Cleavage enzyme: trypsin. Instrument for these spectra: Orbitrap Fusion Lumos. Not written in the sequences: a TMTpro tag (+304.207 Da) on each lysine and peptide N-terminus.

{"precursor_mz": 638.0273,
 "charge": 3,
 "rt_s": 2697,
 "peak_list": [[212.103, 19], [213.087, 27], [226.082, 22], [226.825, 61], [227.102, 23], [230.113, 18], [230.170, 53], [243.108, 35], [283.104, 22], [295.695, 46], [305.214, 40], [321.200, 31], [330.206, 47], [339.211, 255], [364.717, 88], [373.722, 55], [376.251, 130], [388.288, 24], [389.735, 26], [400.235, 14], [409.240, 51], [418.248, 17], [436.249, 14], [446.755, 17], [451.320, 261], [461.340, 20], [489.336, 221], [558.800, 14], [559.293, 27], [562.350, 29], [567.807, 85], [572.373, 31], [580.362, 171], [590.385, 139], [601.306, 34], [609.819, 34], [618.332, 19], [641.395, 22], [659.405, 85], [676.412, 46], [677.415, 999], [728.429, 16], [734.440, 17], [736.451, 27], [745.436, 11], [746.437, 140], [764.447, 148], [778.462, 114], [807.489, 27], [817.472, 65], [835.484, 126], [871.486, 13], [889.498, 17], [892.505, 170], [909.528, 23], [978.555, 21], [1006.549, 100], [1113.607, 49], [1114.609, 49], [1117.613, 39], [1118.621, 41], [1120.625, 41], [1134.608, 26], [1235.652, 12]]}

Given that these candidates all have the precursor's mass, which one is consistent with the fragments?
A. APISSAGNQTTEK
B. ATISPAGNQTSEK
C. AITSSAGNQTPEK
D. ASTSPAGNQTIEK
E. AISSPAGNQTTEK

C.

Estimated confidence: 99%
Peak labels: 677.42 [b4], 451.32 [y1], 339.21 [y3^2], 489.34 [b2], 580.36 [y2], 892.51 [b7], 764.45 [b5], 746.44 [b5-H2O], 590.39 [b3], 376.25 [b1], 835.48 [b6], 778.46 [y4], 1006.55 [b8], 659.41 [b4-H2O], 817.47 [b6-H2O], 330.21 [y3-H2O^2], 305.21 [cleaved tag], 243.11 [internal NQ], 609.82 [y9-NH3^2], 572.37 [b3-H2O], 562.35 [y2-H2O], 807.49 [a6], 736.45 [a5], 1134.61 [b9], 389.74 [y4^2], 227.10 [internal PE], 978.56 [a8], 461.34 [a2], 618.33 [y9^2], 212.10 [internal QT-H2O], 230.11 [internal QT], 889.50 [y5-NH3], 1235.65 [b10]